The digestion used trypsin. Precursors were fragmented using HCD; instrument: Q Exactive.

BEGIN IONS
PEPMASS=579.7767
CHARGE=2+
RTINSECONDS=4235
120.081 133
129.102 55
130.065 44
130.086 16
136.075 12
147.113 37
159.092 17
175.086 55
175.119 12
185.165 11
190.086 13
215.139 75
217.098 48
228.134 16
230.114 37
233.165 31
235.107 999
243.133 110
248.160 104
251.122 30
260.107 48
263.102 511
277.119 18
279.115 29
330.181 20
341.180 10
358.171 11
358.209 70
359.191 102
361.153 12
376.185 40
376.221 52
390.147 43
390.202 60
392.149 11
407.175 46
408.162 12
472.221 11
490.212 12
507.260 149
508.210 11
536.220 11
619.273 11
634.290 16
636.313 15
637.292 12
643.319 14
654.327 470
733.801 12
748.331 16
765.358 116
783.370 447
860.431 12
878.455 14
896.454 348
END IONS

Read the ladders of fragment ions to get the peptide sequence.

With m/z 579.7767 and charge 2+, the precursor has a neutral mass of 1157.539 Da.

y ladder as read from the C-terminus, with water plus a proton (19.018) as the base:
y1 147.113: +128.095 = K
y2 248.160: +101.047 = T
y3 376.221: +128.061 = Q
y4 507.260: +131.039 = M
y5 654.327: +147.067 = F
y6 783.370: +129.043 = E
y7 896.454: +113.084 = L/I
From the last y ion up to MH+: 262.09 = perhaps D + F, or M + M (order unknown)

The b-ion series, read from the N-terminus, with a start of 1.007 (one proton):
b2 263.102: +262.095 = perhaps D + F, or M + M (order unknown)
b3 376.185: +113.083 = L/I

Reading, N- to C-terminus: [262.095 Da]LEFMQTK (unresolved stretches are given as masses). L is written for L/I.

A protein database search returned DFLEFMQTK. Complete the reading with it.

262.095: DF, 262.095 by calculation
Calculated mass 1157.543 Da; observed 1157.539 Da.

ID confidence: 0.99
Marked peaks:
- imm F, 120.081
- y1-H2O, 129.102
- y1-NH3, 130.086
- y1, 147.113
- int. LE-CO, 215.139
- int. QT, 230.114
- a2, 235.107
- int. LE, 243.133
- y2, 248.160
- int. FM-CO, 251.122
- int. MQ, 260.107
- b2, 263.102
- int. EF, 277.119
- int. FM, 279.115
- y3-H2O, 358.209
- y3-NH3, 359.191
- int. MQT, 361.153
- b3, 376.185
- y3, 376.221
- int. FLE, 390.202
- int. FMQ, 407.175
- y4, 507.260
- int. EFMQ, 536.220
- b5-H2O, 634.290
- y5-H2O, 636.313
- y5, 654.327
- y6-H2O, 765.358
- y6, 783.370
- y7, 896.454